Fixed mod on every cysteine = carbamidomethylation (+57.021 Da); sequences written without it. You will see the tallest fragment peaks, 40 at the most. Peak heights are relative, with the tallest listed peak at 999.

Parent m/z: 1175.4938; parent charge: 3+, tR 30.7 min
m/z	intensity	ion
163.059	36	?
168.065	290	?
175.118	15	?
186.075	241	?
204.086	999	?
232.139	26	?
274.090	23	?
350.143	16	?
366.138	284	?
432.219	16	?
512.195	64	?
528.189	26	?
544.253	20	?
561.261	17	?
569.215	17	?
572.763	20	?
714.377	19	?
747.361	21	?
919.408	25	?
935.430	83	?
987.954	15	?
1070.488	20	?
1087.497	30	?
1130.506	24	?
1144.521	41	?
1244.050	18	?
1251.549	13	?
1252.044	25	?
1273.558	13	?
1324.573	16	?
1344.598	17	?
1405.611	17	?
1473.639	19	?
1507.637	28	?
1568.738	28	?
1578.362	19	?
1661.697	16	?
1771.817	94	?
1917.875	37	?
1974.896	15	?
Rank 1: not identified

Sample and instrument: The proteins were cleaved with trypsin. Note that fragmentation was by HCD.